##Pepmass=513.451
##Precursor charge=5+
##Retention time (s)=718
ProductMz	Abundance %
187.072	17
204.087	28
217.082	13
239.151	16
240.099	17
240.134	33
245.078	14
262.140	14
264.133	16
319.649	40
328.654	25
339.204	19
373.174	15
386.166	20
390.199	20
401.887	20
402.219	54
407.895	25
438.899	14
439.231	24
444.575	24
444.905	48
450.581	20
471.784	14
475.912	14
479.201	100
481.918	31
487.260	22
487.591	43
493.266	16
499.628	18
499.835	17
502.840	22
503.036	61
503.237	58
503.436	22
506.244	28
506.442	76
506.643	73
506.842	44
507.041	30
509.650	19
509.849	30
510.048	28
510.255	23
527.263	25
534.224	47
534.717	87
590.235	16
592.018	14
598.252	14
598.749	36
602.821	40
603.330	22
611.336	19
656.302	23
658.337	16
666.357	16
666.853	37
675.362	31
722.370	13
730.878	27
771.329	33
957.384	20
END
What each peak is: 187.07: GE internal | 217.08: ED-28 internal | 239.15: b2-18 | 240.13: b2-17 | 245.08: ED internal | 262.14: y2 | 264.13: y4^2 | 319.65: y5-18^2 | 328.65: y5^2 | 339.20: b3-17 | 373.17: y3-17 | 386.17: y6^2 | 390.20: y3 | 407.90: b10^3 | 450.58: b11^3 | 479.20: y8^2 | 493.27: b12^3 | 509.65: prec-18^5 | 509.85: prec-17^5 | 510.05: prec-17^5 M+1 | 527.26: y4 | 534.22: y9-18^2 | 534.72: y9-17^2 | 598.25: y10-18^2 | 598.75: y10-17^2 | 602.82: b10-17^2 | 611.34: b10^2 | 656.30: y5 | 666.36: b11-18^2 | 666.85: b11-17^2 | 675.36: b11^2 | 730.88: b12-17^2 | 771.33: y6 | 957.38: y8
Sequence: QKVEKVKHEDQQQGEDEHQDK isolated at M+1 (confidence 90%)
Formula: C105H168N34O41; Matched intensity: 51%; Source protein: Beta-casein (CSN2, P05814); Protein positions: 34-54; Precursor neutral mass: 2562.219 Da (M+1 peak); Residues whose order the peaks leave open: Q1-D10, G14-E15, D20-K21

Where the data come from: This sample is of Homo sapiens origin. The sample: material: breast milk. The digestion used trypsin. Dissociation method: HCD.